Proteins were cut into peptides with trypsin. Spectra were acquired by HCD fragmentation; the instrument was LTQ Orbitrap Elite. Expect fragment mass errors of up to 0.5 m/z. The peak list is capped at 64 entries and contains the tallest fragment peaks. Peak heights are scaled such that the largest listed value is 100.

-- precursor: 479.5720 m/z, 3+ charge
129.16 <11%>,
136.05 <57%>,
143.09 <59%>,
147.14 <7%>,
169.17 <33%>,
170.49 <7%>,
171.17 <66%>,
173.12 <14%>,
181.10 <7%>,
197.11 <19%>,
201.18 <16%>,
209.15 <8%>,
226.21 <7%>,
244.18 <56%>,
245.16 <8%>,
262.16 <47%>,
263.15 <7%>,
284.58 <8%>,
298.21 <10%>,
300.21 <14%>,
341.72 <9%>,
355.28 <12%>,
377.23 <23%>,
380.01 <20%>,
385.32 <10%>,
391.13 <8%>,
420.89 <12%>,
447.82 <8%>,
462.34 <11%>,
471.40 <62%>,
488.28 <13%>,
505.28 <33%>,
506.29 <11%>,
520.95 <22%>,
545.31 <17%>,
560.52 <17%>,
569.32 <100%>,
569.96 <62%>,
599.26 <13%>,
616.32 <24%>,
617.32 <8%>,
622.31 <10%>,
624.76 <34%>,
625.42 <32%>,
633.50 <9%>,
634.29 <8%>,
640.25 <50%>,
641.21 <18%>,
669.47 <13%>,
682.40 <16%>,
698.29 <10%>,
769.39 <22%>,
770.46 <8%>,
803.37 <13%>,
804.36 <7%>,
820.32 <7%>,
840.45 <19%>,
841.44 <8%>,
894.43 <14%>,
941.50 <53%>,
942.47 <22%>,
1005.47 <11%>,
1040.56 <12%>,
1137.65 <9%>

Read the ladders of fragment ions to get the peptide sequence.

A neutral mass of 1435.694 Da follows from the precursor at m/z 479.5720 with charge 3+.

y ions read from the C-terminal end; the starting point is water plus a proton (19.018):
y1 147.14: +128.12 = K/Q
y2 244.18: +97.04 = P
y4 488.28: +244.10 = maybe D + E, or F + P, or L/I + M, or M(+15.99) + P; order not shown
y5 545.31: +57.03 = G
y6 682.40: +137.09 = H
y7 769.39: +86.99 = S
y8 840.45: +71.06 = A
y9 941.50: +101.05 = T
y10 1040.56: +99.06 = V
y11 1137.65: +97.09 = P
MH+ exceeds the last y ion by 299.05, corresponding to maybe L/I + W; order not shown

b ions, from the N-terminus, starting at a proton (1.007):
b2 171.17: +170.16 = maybe A + V, or G + L/I; order not shown
b3 300.21: +129.04 = E

Together the steps give [170.16 Da]EPVTASHG[244.10 Da]P(K/Q), with each open stretch written as its mass.

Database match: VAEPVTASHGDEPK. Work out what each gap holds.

170.16: VA, 170.106 by calculation
244.10: DE, 244.070 by calculation
Peptide mass: 1435.694 Da (calculated).

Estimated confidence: 0.99
Peaks accounted for:
569.32,y11^2
171.17,b2
471.40,y9^2
143.09,a2
244.18,y2
941.50,y9
942.47,y9 M+1
769.39,y7
520.95,y10^2
380.01,y11^3
840.45,y8
560.52,y11-H2O^2
545.31,y5
682.40,y6
300.21,b3
669.47,y13^2
488.28,y4
420.89,y8^2
355.28,y3-H2O
1040.56,y10
129.16,y1-H2O
462.34,y9-H2O^2
385.32,y7^2
341.72,y6^2 or y10-H2O^3
1137.65,y11
841.44,y8 M+1
770.46,y7 M+1
226.21,y2-H2O
147.14,y1